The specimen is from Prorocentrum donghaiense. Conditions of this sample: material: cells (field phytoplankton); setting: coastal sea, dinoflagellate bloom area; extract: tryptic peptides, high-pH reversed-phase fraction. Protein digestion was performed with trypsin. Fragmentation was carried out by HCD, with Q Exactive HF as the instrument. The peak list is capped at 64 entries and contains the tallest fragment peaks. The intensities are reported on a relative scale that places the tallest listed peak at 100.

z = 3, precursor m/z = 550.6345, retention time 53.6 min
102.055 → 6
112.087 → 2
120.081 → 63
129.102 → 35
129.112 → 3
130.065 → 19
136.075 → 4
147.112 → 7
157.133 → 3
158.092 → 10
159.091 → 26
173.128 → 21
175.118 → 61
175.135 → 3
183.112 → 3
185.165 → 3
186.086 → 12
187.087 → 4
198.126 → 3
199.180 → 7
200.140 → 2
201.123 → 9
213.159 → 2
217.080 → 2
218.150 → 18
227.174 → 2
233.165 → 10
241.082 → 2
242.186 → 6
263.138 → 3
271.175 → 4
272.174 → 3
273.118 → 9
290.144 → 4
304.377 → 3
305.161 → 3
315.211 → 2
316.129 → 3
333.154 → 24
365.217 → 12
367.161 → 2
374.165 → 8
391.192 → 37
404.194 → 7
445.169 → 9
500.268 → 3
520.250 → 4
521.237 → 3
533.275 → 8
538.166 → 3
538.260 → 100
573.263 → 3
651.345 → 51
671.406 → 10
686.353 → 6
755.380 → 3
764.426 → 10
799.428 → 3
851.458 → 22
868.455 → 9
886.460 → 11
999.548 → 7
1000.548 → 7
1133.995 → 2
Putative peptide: LKEEWLSLLFTDR
Match confidence: confident, 99%
Other possibilities: none in contention
Monoisotopic mass: 1648.8825 Da
Bonds covered: 10 of 12
Residues the ladder does not order: L1-K2
Ion assignments: imm E 102.06, imm R-NH3 112.09, imm F 120.08, imm R 129.11, y1-NH3 158.09, imm W 159.09, internal-LS-CO 173.13, y1 175.12, internal-LS-H2O 183.11, internal-LL-CO 199.18, internal-LS 201.12, internal-TD 217.08, internal-LL 227.17, b2 242.19, y2-NH3 273.12, y2 290.14, internal-EW 316.13, y3-NH3 374.17, y3 391.19, internal-EEW 445.17, b4 500.27, y4-H2O 520.25, y4-NH3 521.24, y4 538.26, internal-KEEW 573.26, y5 651.35, b5 686.35, y6 764.43, b6 799.43, y7 851.46, b7-H2O 868.46, b7 886.46, b8 999.55, b8 iso1 1000.55